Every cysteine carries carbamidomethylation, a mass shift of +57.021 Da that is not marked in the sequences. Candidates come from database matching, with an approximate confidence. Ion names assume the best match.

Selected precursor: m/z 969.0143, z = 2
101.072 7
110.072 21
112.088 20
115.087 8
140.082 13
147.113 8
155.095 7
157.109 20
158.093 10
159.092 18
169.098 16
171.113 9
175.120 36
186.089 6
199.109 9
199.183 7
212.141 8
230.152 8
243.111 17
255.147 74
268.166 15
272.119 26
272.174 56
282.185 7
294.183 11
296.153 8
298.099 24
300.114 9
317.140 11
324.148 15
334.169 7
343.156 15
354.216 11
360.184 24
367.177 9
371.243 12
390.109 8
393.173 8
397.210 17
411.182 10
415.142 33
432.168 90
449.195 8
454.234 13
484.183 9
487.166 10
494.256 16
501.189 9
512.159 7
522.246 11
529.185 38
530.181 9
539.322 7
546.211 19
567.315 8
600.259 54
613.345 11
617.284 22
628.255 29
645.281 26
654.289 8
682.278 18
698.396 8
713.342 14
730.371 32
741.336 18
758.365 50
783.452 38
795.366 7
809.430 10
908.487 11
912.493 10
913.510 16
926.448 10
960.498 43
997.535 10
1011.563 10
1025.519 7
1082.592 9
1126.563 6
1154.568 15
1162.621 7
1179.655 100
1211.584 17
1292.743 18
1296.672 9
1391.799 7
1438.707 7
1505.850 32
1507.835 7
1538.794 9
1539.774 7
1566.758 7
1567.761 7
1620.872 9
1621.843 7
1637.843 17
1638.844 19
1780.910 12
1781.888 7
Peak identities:
175.120 → y_1
272.174 → y_2
371.243 → y_3
613.345 → y_6
783.452 → y_8
912.493 → y_9
1011.563 → y_10
1082.592 → y_11
1179.655 → y_12
1292.743 → y_13
1391.799 → y_14
1505.850 → y_15
1620.872 → y_16
1780.910 → y_17
317.140 → b_2
432.168 → b_3
546.211 → b_4
645.281 → b_5
758.365 → b_6
926.448 → b_8
1025.519 → b_9
1154.568 → b_10
1211.584 → b_11
1438.707 → b_14
157.109 → y_1-H2O
158.093 → y_1-NH3
255.147 → y_2-NH3
354.216 → y_3-NH3
1162.621 → y_12-NH3
300.114 → b_2-NH3
415.142 → b_3-NH3
529.185 → b_4-NH3
628.255 → b_5-NH3
741.336 → b_6-NH3
617.284 → a_5
730.371 → a_6
997.535 → a_9
960.498 → prec-NH3++
169.098 → internal-PA
171.113 → internal-AV
186.089 → internal-GQ
243.111 → internal-GGQ
268.166 → internal-PAV
282.185 → internal-IPA
390.109 → internal-CDN
397.210 → internal-PAVE
454.234 → internal-PAVEG
567.315 → internal-PAVEGI
101.072 → immonium Q
112.088 → immonium R-NH3
Proposed sequence: RCDNVIPAVEGIGGQVPR (almost certain)
Mods: only the fixed ones
Chemical formula: C81H137N27O26S
Monoisotopic mass: 1935.9949 Da
Precursor mass error: +9.9 ppm
Intensity explained: 65%
Order not shown by the fragments: none

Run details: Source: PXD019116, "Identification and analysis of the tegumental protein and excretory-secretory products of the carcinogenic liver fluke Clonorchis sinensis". Species listed for the study: Rattus norvegicus and Clonorchis sinensis. Proteolysis was carried out with trypsin. Spectrometer: LTQ Orbitrap Elite.